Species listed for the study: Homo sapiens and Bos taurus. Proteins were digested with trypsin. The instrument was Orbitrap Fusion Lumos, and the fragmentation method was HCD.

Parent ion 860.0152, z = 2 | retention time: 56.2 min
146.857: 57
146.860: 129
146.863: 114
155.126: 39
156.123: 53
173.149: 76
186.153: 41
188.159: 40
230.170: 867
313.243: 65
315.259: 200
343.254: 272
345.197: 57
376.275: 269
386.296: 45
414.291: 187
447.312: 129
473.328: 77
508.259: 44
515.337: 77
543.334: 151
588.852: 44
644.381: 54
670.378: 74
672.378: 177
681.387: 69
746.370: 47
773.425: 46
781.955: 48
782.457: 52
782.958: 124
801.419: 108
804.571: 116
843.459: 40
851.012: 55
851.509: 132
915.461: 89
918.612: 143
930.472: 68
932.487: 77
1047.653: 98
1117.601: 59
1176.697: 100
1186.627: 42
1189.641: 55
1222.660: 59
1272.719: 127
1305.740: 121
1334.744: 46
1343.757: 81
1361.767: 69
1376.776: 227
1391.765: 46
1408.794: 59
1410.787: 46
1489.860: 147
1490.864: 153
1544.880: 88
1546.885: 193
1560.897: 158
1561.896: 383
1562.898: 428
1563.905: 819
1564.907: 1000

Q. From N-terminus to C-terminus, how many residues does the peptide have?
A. It contains 9 residues.

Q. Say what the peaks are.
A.
ion	m/z
y1+	376.275
y2+	447.312
y3+	804.571
y4+	918.612
y5+	1047.653
y6+	1176.697
y6++	588.852
y7+	1305.740
y8+	1376.776
b1+	343.254
b2+	414.291
b3+	543.334
b4+	672.378
b5+	801.419
b6+	915.461
b7+	1272.719
b8+	1343.757
a1+	315.259
a2+	386.296
a3+	515.337
a4+	644.381
a5+	773.425
precursor-H2O++	851.012
precursor-NH3++	851.509
tag ion	230.170

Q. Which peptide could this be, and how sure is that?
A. [+229.1629]-LAEEENK[+229.1629]AK[+229.1629], 99%

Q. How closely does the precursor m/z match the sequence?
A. The m/z should be 860.0164 in theory, so the error is -1.4 ppm.

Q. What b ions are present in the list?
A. b1, b2, b3, b4, b5, b6, b7 and b8.

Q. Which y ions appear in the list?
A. y1, y2, y3, y4, y5, y6, y7 and y8.

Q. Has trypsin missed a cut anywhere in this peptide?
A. Total missed: 1 (after K7).